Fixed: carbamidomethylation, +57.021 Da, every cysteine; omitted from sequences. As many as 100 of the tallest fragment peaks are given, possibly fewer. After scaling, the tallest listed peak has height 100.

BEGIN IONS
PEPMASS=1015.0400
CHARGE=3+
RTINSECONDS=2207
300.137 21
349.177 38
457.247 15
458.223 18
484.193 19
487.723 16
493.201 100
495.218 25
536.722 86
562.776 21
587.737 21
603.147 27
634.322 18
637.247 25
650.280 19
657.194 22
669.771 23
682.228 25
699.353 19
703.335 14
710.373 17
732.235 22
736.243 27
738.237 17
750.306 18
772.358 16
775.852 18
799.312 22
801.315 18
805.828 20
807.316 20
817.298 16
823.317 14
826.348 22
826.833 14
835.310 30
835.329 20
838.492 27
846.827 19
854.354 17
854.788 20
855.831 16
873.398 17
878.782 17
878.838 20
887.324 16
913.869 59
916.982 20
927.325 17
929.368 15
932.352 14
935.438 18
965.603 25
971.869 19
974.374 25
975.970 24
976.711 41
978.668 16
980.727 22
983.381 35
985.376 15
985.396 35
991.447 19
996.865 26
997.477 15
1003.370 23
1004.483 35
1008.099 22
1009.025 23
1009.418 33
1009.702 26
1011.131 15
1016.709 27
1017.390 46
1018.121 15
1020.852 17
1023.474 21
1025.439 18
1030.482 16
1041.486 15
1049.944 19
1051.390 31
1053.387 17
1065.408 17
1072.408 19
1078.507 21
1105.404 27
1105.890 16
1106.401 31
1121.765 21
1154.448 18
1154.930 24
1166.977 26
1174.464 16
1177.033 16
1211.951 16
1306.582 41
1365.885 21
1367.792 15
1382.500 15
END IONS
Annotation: y3 at 349.177 | y9-H2O^2+ at 484.193 | y9^2+ at 493.201 | y6 at 634.322 | y7-H3PO4 at 703.335 | b7 at 736.243 | y7 at 801.315 | a8 at 807.316 | b8-H2O at 817.298 | b8 at 835.310 | y16-H3PO4^2+ at 855.831 | y9 at 985.396 | y18^2+ at 996.865 | p-H2O^3+ at 1009.025 | b10 at 1051.390 | y21^2+ at 1154.448 | y22^2+ at 1211.951
ID: SGSMEEDVDTSPGGDYYTS[Phospho]PSS[Phospho]PTSSSR - doubtful; alternatively SGSMEEDVDTSPGGDYYT[Phospho]SPSS[Phospho]PTSSSR - doubtful; alternatively SGSMEEDVDTS[Phospho]PGGDYYTSPSS[Phospho]PTSSSR - doubtful; alternatively SGSMEEDVDTSPGGDY[Phospho]YTSPSS[Phospho]PTSSSR - doubtful
The peaks do not settle the modification site.

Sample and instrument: The biological material was derived from Homo sapiens. Digestion: trypsin. What were the spectra measured on? autoflex.